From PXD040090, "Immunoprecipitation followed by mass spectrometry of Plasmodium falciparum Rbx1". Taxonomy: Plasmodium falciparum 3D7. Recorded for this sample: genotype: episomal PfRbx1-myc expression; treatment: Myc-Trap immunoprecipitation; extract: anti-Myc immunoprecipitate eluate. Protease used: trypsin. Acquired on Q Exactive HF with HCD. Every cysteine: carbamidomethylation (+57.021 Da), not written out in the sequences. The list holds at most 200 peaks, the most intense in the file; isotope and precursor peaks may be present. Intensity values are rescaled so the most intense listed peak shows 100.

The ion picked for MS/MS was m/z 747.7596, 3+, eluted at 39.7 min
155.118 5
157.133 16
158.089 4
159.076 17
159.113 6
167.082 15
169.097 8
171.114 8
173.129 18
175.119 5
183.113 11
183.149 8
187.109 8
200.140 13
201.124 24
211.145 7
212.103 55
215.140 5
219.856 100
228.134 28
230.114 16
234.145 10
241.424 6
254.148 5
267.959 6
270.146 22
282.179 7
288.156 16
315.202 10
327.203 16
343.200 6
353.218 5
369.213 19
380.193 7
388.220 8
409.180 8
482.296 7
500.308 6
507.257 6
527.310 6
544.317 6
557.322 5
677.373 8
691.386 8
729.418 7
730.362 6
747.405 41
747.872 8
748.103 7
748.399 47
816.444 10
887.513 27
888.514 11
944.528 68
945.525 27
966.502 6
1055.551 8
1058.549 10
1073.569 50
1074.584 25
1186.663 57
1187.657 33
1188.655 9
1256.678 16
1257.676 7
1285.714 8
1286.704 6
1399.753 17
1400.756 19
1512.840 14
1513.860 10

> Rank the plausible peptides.
ASAISVTVLNVIEGPVFRPGSK (99%)

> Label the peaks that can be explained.
159.076 b2; 159.113 internal SV-CO; 169.097 internal SV-H2O; 173.129 internal IS-CO; 183.113 internal IS-H2O; 187.109 internal SV; 200.140 internal LN-CO; 201.124 internal IS; 212.103 b3-H2O; 228.134 internal LN; 230.114 b3; 234.145 y2; 254.148 internal GPV; 270.146 internal SVT-H2O; 288.156 internal SVT; 315.202 a4; 327.203 internal VLN; 343.200 b4; 388.220 y4; 544.317 y5; 691.386 y6; 729.418 b8; 887.513 y8; 888.514 y8 isotope; 944.528 y9; 945.525 y9 isotope; 1055.551 y10-H2O; 1073.569 y10; 1186.663 y11; 1187.657 y11 isotope; 1188.655 y11 2nd isotope; 1285.714 y12; 1399.753 y13; 1400.756 y13 isotope; 1512.840 y14

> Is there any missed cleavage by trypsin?
No, none.

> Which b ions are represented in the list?
b2, b3, b4 and b8.

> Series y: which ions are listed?
y2, y4, y5, y6, y8, y9, y10, y11, y12, y13 and y14.